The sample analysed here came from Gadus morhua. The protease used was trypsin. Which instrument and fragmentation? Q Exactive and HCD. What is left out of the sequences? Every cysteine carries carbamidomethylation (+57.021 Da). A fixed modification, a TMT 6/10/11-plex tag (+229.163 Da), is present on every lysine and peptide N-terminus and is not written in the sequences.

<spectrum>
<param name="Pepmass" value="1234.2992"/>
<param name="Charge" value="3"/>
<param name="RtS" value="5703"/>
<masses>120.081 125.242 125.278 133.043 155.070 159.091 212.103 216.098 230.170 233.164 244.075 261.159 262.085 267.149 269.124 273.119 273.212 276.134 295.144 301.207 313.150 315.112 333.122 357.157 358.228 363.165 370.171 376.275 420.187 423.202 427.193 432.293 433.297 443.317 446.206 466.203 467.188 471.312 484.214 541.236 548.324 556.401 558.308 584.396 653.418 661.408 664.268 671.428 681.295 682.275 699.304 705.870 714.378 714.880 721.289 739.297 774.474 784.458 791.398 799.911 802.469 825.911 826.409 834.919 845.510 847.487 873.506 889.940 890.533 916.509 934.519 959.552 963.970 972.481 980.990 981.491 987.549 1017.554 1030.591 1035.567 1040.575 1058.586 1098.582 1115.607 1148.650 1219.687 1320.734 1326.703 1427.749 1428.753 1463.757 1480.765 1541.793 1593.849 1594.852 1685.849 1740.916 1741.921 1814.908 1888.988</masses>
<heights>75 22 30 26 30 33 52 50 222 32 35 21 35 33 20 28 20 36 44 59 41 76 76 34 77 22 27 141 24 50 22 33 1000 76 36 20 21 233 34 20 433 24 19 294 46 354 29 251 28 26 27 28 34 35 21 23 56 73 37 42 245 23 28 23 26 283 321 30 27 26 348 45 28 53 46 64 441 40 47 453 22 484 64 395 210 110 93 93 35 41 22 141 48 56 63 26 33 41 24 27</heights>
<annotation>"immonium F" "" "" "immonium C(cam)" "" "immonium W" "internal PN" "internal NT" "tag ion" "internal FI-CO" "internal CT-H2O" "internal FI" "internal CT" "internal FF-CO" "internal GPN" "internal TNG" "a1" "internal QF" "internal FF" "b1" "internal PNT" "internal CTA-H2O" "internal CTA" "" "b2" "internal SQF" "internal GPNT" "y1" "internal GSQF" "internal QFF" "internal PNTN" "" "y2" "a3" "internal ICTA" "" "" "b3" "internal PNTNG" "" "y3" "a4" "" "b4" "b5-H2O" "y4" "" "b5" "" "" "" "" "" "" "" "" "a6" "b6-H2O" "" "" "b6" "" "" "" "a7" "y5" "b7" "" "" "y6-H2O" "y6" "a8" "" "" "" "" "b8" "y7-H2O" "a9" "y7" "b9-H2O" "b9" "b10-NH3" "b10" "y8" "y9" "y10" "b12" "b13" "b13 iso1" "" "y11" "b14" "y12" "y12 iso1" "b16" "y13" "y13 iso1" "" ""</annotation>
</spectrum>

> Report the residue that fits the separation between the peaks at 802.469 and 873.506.
A residue mass of 71.037, that of alanine (A), matches the observed gap of 71.037.

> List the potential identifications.
AGILSMANAGPNTNGSQFFICTAITSWLDGK
Confidence in the match: 0.99